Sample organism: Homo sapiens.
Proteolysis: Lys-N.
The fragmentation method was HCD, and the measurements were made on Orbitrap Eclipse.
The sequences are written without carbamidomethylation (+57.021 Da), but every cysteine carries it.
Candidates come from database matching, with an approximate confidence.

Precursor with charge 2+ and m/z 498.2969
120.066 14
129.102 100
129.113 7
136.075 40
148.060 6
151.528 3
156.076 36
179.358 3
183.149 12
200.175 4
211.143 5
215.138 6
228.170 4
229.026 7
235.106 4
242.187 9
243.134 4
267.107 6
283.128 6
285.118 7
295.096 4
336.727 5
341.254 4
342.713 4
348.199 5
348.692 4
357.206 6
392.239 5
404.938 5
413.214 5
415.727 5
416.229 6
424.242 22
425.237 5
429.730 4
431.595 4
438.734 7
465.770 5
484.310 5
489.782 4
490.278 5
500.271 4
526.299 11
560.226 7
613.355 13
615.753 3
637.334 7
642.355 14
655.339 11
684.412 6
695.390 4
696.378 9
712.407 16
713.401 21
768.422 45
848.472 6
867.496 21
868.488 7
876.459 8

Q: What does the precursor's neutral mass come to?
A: Multiplying (m/z − 1.00728) by 2 gives a neutral mass of 994.579 Da.

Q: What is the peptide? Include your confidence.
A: KVLELKEH
P(correct): 99%

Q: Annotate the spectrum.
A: y1 +H 156.08, y2 +E 285.12, y3 +K 413.21, y4 +L 526.30, y5 +E 655.34, y6 +L 768.42, y7 +V 867.50, b2 +KV 228.17, b3 +L 341.25, y2-H2O 267.11, y5-H2O 637.33, b2-NH3 211.14, a2 200.18, precursor-NH3 2+ 489.78, internal LELK 484.31, internal ELKE 500.27

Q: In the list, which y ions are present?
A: y1, y2, y3, y4, y5, y6 and y7.

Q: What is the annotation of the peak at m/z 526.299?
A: Ion: y4. m/z: 526.299. Corresponds to the last 4 residues (LKEH), charge 1+.

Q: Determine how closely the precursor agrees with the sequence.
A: Expected m/z 498.2978; deviation -1.9 ppm.

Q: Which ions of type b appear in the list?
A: b2 and b3.